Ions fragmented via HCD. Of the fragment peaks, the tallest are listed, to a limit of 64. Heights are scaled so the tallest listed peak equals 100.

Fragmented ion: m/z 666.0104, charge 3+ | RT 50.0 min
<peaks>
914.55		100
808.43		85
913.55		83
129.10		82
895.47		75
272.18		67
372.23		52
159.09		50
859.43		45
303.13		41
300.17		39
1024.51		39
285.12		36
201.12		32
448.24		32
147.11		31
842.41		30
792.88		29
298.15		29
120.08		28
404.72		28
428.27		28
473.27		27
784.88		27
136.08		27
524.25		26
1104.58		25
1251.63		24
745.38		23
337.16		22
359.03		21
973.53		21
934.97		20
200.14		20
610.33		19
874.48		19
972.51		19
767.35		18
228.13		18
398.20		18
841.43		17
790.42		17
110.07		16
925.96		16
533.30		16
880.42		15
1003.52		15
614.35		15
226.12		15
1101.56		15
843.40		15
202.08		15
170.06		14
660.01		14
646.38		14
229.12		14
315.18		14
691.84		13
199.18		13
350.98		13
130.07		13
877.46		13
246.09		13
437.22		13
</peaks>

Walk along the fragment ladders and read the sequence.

With m/z 666.0104 and charge 3+, the precursor has a neutral mass of 1995.009 Da.

From the C-terminus, the y series, with water plus one proton (19.018) as its origin:
y1 147.11: +128.09 = K
y3 372.23: +225.12 = possibly P + Q (order not shown)
y4 473.27: +101.04 = T
y5 610.33: +137.06 = H
y7 808.43: +198.10 = possibly P + T (order not shown)
y8 895.47: +87.04 = S
y9 1024.51: +129.04 = E
y11 1251.63: +227.12 = possibly A + R, or L/I + N, or Q + V (order not shown)
Gap from the last y ion to MH+: 744.39 = a stretch that the mass alone does not identify

b ions in order from the N-terminus, measured from a proton (1.007):
b2 315.18: +314.17 = possibly K + W (order not shown)
b3 428.27: +113.09 = L/I
b4 614.35: +186.08 = W
b6 859.43: +245.08 = possibly M + N (order not shown)
b7 972.51: +113.08 = L/I
b8 1101.56: +129.05 = E

Joining the ladders at b 614.35 and y 1251.63: 131.04 = M
Joining the ladders at b 859.43 and y 1251.63: 114.04 = N

These singly charged ions give only part of the sequence: [gap 314.17]LWMNLES[gap 198.10]HT[gap 225.12]K. Read L as L or I.

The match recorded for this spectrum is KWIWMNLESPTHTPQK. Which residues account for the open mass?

314.17 = KW (calculated 314.174)
198.10 = PT (calculated 198.100)
225.12 = PQ (calculated 225.111)
Total: 1995.004 Da calculated, 1995.009 Da from the precursor.

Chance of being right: 0.99
Peak assignments: 110.07 = immonium H | 129.10 = y1-H2O+ | 147.11 = y1+ | 159.09 = immonium W | 226.12 = internal PQ | 228.13 = y4-H2O++ | 246.09 = internal MN | 272.18 = internal WI-CO | 298.15 = b2-NH3+ | 300.17 = internal WI | 315.18 = b2+ | 372.23 = y3+ | 404.72 = y7++ | 428.27 = b3+ | 437.22 = internal PTHT | 448.24 = y8++ | 473.27 = y4+ | 610.33 = y5+ | 614.35 = b4+ | 660.01 = precursor-H2O+++ | 691.84 = y12++ | 784.88 = y13++ | 790.42 = y7-H2O+ | 808.43 = y7+ | 841.43 = y14++ | 842.41 = b6-NH3+ | 859.43 = b6+ | 877.46 = y8-H2O+ | 895.47 = y8+ | 972.51 = b7+ | 1024.51 = y9+ | 1101.56 = b8+ | 1251.63 = y11+